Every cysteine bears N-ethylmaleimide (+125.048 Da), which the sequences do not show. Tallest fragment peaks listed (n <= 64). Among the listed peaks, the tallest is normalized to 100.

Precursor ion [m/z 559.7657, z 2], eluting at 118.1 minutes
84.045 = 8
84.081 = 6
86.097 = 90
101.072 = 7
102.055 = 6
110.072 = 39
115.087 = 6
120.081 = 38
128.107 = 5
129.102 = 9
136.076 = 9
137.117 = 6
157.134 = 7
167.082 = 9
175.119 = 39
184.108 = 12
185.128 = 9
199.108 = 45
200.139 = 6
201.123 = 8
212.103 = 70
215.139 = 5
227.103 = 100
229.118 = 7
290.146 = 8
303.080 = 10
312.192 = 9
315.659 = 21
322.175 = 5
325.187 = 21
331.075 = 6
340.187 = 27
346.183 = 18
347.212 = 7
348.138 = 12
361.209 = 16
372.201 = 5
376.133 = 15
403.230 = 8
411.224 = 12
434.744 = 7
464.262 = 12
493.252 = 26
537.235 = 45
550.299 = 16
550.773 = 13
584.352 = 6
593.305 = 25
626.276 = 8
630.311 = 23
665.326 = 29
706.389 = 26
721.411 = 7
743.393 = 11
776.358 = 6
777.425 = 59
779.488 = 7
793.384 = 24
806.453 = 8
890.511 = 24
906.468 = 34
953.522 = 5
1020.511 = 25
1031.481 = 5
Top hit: CFLHFGNR, very strong, 98%
Formula: C51H71N15O12S
Monoisotopic mass: 1117.5127 Da
Error: +3.7 ppm
Bond coverage: 5 of 7
Measured neutral mass: 1117.517 Da
Residues the ladder does not order: C1-F2, G6-N7
Explained peaks:
m/z 86.097: imm. L/I
m/z 110.072: imm. H
m/z 120.081: imm. F
m/z 175.119: y1
m/z 315.659: y5^2
m/z 346.183: y3
m/z 348.138: a2
m/z 372.201: y6^2
m/z 376.133: b2
m/z 493.252: y4
m/z 626.276: b4
m/z 630.311: y5
m/z 743.393: y6

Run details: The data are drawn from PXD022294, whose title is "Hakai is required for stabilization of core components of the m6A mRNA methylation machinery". The sample derives from Drosophila melanogaster. The sample: strain: S2R+; material: cells; silac mix: Hakai knockdown (heavy) vs lacZ control knockdown (light), forward. Digestion: trypsin. Note that the data were acquired on Q Exactive Plus with HCD fragmentation.